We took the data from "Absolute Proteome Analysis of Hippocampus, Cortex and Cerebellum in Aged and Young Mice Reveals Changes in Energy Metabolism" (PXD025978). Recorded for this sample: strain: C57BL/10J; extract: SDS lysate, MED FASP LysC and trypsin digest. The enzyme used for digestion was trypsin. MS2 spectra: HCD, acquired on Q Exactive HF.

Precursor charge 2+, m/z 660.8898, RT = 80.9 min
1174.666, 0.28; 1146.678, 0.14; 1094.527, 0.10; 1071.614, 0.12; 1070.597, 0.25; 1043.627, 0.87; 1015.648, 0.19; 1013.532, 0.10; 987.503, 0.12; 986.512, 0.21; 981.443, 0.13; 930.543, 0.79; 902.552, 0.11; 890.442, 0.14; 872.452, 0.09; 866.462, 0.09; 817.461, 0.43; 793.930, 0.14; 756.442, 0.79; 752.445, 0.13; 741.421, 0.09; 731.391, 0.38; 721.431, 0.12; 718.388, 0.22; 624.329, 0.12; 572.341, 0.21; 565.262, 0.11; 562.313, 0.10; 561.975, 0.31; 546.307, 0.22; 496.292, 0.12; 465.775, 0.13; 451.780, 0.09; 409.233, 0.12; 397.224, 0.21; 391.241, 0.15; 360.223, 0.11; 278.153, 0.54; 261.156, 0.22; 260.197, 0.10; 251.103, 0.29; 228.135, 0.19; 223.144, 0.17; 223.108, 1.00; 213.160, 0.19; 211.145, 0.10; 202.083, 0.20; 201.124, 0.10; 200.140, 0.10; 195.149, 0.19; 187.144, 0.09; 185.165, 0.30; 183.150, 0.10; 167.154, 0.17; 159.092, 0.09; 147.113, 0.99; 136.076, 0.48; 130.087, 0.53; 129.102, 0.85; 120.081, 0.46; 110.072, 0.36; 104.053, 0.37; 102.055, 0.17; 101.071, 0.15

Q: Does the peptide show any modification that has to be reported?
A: None.

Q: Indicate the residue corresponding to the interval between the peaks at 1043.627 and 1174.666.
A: The gap equals 131.039 and corresponds to methionine (M), which has a residue mass of 131.040.

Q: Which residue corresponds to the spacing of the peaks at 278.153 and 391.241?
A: With a residue mass of 113.084, leucine or isoleucine (L/I) matches the gap of 113.088.

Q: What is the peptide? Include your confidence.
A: YGRIVEVLLMK
Match probability: 0.99
Also possible: none found

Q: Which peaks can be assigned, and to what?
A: 147.113 y1, 1043.627 b9, 129.102 y1-H2O, 930.543 b8, 278.153 y2, 130.087 y1-NH3, 136.076 Imm-Y, 817.461 b7, 104.053 Imm-M, 1174.666 b10, 718.388 b6, 102.055 Imm-E, 391.241 y3, 1146.678 a10, 465.775 b8++, 409.233 b7++, 902.552 a8

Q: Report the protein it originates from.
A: RNA-binding motif protein, X chromosome (Rbmx, Q9WV02), residues 31 to 41.

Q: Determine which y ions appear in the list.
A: y1, y2 and y3.